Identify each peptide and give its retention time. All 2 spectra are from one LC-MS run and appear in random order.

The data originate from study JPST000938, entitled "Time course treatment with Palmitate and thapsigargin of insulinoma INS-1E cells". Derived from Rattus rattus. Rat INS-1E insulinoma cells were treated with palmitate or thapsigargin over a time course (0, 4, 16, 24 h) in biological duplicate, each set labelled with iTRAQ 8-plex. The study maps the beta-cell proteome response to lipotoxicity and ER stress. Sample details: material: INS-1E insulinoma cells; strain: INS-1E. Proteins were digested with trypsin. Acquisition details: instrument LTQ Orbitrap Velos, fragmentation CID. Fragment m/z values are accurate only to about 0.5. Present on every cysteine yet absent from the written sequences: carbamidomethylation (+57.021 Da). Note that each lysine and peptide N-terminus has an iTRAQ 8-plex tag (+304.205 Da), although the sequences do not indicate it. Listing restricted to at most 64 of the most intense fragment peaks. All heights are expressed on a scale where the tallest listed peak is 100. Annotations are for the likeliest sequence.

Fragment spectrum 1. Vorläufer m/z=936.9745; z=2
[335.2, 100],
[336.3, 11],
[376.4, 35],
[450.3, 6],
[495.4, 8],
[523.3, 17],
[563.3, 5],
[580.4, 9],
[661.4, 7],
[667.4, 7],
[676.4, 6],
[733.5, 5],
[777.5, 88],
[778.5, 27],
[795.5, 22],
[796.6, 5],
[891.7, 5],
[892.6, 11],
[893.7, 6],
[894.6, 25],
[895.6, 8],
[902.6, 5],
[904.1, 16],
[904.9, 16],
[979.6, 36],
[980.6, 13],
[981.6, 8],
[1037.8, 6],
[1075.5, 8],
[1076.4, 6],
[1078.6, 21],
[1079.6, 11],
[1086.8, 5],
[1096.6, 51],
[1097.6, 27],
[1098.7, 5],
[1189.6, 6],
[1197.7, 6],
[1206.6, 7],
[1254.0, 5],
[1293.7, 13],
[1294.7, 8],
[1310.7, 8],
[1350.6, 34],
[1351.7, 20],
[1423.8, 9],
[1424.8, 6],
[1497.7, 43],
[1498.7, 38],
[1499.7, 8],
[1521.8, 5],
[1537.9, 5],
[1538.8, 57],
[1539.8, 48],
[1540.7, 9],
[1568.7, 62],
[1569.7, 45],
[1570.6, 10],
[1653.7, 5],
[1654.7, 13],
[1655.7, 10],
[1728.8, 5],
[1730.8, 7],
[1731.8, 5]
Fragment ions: y2 +CR = 335.2; y3 +D = 450.3; y4 +L = 563.3; y5 +L = 676.4; y6 +T = 777.5; y7 +D = 892.6; y8 +S = 979.6; y9 +V = 1078.6; y10 +Q = 1206.6; y11 +S = 1293.7; y12 +G = 1350.6; y13 +F = 1497.7; b1 +A = 376.4; b2 +F = 523.3; b3 +G = 580.4; b4 +S = 667.4; b5 +Q = 795.5; b6 +V = 894.6; b7 +S = 981.6; b8 +D = 1096.6; b9 +T = 1197.7; b10 +L = 1310.7; b11 +L = 1423.8; b12 +D = 1538.8; y10-NH3 = 1189.6; b12-NH3 = 1521.8; a2 = 495.4; b5 iso1 = 796.6; y7 iso1 = 893.7; b6 iso1 = 895.6; y8 iso1 = 980.6; b8 iso1 = 1097.6; y11 iso1 = 1294.7; y12 iso1 = 1351.7; b11 iso1 = 1424.8; y13 iso1 = 1498.7; b12 iso1 = 1539.8
Top candidate: AFGSQVSDTLLDCR
ID confidence: 0.99
Retention time: 51.6 min

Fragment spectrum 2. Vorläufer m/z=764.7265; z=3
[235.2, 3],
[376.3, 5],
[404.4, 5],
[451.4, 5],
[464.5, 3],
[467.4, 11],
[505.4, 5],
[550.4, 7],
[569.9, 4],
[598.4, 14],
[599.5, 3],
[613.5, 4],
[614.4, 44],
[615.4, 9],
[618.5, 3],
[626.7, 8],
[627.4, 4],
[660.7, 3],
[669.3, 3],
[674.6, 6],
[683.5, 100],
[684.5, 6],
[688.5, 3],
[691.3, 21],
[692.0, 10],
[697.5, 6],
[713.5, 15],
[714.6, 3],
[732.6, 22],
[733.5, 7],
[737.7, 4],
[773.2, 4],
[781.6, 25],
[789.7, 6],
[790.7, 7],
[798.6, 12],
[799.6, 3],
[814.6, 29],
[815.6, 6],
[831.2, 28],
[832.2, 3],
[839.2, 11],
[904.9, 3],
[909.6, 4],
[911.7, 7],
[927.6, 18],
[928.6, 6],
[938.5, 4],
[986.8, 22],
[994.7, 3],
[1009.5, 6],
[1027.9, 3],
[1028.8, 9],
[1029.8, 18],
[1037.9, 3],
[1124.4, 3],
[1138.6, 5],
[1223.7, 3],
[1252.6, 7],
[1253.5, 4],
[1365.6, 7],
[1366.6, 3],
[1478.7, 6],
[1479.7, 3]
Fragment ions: y1 +K = 451.4; y2 +M[+31.9898] = 614.4; y3 +V = 713.5; y4 +T = 814.6; y5 +L = 927.6; b1 +A = 376.3; b6 = 938.5; b7 +A = 1009.5; b7^2 = 505.4; b8 +E = 1138.6; b9 +N = 1252.6; b9^2 = 626.7; b10 +I = 1365.6; b10^2 = 683.5; b11 +L = 1478.7; y5-H2O = 909.6; b12-H2O^2 = 781.6; b13-H2O^2 = 831.2; y2 iso1 = 615.4; y3 iso1 = 714.6; y4 iso1 = 815.6; y5 iso1 = 928.6; b9 iso1 = 1253.5; b10 iso1 = 1366.6; b11 iso1 = 1479.7
Top candidate: AGDM[+15.9949]ENAENILTVM[+31.9898]K
ID confidence: 0.90
Retention time: 45.3 min